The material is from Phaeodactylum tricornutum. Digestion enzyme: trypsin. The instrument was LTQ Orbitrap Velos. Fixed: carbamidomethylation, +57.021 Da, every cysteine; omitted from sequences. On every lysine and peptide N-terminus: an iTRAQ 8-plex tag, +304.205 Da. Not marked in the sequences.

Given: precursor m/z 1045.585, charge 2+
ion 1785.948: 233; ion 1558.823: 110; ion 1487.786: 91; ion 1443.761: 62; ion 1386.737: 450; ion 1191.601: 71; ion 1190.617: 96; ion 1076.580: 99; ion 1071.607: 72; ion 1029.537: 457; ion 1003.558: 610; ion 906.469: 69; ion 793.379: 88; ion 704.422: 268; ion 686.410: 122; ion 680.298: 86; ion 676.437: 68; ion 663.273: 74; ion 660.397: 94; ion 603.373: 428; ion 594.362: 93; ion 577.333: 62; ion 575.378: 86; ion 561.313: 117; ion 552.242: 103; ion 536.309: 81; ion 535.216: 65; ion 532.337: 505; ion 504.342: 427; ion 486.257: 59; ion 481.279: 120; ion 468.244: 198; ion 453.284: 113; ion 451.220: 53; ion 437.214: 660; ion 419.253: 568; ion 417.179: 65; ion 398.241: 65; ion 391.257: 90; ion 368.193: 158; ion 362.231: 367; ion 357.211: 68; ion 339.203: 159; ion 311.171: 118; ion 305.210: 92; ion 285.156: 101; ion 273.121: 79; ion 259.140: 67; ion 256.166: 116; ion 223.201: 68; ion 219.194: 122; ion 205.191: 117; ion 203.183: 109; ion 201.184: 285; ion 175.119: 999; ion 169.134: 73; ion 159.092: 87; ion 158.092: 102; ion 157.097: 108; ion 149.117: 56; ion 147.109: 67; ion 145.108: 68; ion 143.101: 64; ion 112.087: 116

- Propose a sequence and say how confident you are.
  1. GGLATPVNGLLIQDFDR | 99%

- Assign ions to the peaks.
  112.087: imm R-NH3
158.092: y1-NH3
175.119: y1
273.121: y2-NH3
285.156: NGL internal
305.210: whole tag
311.171: PVN internal
362.231: b1
368.193: PVNG internal
391.257: a2
398.241: NGLL internal
419.253: b2
437.214: y3
481.279: PVNGL internal
504.342: a3
532.337: b3
535.216: y4-NH3
552.242: y4
575.378: a4
594.362: PVNGLL internal
603.373: b4
663.273: y5-NH3
680.298: y5
686.410: b5-H2O
704.422: b5
793.379: y6
906.469: y7
1071.607: b9
1076.580: y9
1190.617: y10
1386.737: y12
1487.786: y13
1558.823: y14

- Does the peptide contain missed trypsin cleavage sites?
  None.

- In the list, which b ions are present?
  b1, b2, b3, b4, b5 and b9.

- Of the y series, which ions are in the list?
  y1, y3, y4, y5, y6, y7, y9, y10, y12, y13 and y14.